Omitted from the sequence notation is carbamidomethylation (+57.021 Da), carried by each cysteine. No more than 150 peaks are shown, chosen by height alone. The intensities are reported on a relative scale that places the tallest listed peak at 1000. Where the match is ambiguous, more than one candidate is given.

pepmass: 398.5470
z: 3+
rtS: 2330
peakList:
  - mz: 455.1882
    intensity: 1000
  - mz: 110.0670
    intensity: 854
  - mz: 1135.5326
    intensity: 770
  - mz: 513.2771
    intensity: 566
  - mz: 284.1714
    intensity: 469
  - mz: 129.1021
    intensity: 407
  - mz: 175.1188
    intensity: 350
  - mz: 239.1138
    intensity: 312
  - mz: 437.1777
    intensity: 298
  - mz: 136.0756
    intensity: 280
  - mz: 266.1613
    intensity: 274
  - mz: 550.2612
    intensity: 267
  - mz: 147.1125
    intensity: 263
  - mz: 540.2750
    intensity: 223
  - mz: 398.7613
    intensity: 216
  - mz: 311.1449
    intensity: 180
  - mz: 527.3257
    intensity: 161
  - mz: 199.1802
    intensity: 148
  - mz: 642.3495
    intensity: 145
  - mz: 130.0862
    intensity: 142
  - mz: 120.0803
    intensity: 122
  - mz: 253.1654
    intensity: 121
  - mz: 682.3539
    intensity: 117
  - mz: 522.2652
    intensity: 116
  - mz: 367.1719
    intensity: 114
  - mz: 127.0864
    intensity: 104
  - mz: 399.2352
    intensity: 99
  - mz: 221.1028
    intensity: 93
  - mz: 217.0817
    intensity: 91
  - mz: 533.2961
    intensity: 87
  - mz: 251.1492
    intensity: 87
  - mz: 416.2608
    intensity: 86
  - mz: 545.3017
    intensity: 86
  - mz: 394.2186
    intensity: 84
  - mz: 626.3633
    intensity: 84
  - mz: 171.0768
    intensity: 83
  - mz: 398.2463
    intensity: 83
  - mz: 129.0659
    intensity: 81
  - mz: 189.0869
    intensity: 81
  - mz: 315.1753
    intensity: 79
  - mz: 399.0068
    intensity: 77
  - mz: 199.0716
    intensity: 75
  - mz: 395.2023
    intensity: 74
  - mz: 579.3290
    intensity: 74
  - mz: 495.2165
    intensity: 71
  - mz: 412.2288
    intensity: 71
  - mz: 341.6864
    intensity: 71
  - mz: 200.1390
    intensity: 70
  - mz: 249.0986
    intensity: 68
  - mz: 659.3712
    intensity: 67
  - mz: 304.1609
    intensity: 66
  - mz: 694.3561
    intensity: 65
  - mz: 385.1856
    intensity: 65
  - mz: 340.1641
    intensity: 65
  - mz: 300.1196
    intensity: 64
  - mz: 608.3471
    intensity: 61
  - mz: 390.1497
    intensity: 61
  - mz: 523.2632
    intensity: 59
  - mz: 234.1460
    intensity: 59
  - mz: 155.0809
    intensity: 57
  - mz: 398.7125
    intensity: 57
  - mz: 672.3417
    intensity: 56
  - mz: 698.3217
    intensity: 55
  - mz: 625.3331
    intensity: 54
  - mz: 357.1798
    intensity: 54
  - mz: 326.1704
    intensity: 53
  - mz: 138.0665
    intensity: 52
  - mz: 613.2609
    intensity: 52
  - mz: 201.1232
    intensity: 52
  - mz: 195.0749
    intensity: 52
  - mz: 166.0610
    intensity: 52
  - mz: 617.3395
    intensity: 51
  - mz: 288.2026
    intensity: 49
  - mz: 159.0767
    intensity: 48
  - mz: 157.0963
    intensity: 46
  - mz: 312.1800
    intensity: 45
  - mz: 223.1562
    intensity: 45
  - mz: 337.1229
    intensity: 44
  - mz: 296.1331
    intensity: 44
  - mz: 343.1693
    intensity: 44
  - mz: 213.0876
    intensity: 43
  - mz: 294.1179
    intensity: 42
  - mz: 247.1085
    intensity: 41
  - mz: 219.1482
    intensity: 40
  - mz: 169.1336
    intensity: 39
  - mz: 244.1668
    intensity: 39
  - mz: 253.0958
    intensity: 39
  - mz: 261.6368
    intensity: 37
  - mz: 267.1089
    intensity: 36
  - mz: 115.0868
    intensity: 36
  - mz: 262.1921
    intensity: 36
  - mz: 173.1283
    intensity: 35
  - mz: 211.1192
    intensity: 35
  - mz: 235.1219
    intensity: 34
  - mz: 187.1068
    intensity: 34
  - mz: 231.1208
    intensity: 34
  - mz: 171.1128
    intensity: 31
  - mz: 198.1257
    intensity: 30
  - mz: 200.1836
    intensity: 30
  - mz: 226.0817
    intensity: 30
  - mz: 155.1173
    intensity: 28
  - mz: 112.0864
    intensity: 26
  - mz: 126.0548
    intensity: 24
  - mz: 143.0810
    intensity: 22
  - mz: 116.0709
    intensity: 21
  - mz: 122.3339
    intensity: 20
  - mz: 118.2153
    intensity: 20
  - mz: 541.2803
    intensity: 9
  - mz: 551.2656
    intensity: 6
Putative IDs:
1. HTTDLLTQHK | very high, 99%
Elemental formula: C51H84N16O17; Calculated monoisotopic mass: 1192.6200 Da; Precursor mass error: -0.7 ppm; Intensity explained: 38%; Bond coverage: 8 of 9; Protein match: AAA+ ATPase domain-containing protein (g.14265, A0A1B6FTN4); Order not shown by the fragments: H1-T2
Ion assignments:
- 129.1021: y(1)-H2O
- 130.0862: y(1)-NH3
- 147.1125: y(1)
- 211.1192: a(2)
- 221.1028: b(2)-H2O
- 239.1138: b(2)
- 266.1613: y(2)-H2O
- 284.1714: y(2)
- 340.1641: b(3)
- 367.1719: internal TQH
- 394.2186: y(3)-H2O
- 395.2023: y(3)-NH3
- 412.2288: y(3)
- 437.1777: b(4)-H2O
- 455.1882: b(4)
- 513.2771: y(4)
- 550.2612: b(5)-H2O
- 551.2656: b(5)-H2O iso1
- 608.3471: y(5)-H2O
- 626.3633: y(5)

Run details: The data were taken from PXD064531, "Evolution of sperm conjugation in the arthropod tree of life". Sample conditions: organism: Cuerna striata; material: spermatostyles (pooled from several males); extract: SDS-PAGE gel slice, in-gel tryptic digest; fraction: gel slice 3. The digesting enzyme was trypsin. For these measurements the instrument was Orbitrap Fusion Lumos.